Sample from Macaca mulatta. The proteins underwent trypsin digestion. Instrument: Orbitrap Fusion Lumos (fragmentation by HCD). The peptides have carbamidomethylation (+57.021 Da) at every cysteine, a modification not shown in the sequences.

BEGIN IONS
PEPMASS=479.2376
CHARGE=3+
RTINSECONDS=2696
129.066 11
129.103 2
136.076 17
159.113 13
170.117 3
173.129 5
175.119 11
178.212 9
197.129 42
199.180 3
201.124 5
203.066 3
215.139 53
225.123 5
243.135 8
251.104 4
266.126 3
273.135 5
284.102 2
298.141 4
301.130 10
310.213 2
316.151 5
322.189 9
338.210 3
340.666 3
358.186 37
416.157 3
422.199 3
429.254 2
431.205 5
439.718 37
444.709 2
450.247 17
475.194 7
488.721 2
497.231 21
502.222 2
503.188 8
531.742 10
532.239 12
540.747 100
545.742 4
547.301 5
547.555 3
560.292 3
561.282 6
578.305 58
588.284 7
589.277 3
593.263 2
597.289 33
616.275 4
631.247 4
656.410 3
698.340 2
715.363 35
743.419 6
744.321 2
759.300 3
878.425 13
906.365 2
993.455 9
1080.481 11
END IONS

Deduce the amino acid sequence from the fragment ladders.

From precursor m/z 479.2376 and charge 3+, the neutral mass comes to 1434.691 Da.

Series: y; read from: C-terminus; start: water plus a proton (19.018):
y1 175.119: +156.101 = R
y2 322.189: +147.070 = F
y3 450.247: +128.058 = Q
y4 578.305: +128.058 = Q
y5 715.363: +137.058 = H
y6 878.425: +163.062 = Y
y7 993.455: +115.030 = D
y8 1080.481: +87.026 = S
Final y -> MH+: 355.22 = an unread stretch

Sequence with mass gaps: <355.22>SDYHQQFR.

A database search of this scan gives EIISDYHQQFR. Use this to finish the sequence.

- EII: calculated 355.211, observed 355.22
Its calculated mass is 1434.689 Da, and the precursor gives 1434.691.

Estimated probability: 99%
Annotated peaks: y1 +R (175.12) | y2 +F (322.19) | y3 +Q (450.25) | y4 +Q (578.31) | y5 +H (715.36) | y5^2+ (358.19) | y6 +Y (878.43) | y6^2+ (439.72) | y7 +D (993.46) | y7^2+ (497.23) | y8 +S (1080.48) | y8^2+ (540.75) | y9^2+ +I (597.29) | b2 +EI (243.14) | y4-H2O (560.29) | y4-NH3 (561.28) | y5-NH3 (698.34) | y6-NH3^2+ (431.21) | y7-NH3^2+ (488.72) | y8-H2O^2+ (531.74) | y8-NH3^2+ (532.24) | y9-H2O^2+ (588.28) | b2-H2O (225.12) | b3-H2O (338.21) | a2 (215.14) | int. IS-CO (173.13) | int. IS (201.12) | int. SD (203.07) | int. HQ (266.13) | int. YH-CO (273.14) | int. ISD-H2O (298.14) | int. YH (301.13) | int. ISD (316.15) | int. DYH (416.16) | int. SDYH (503.19) | immonium Y (136.08)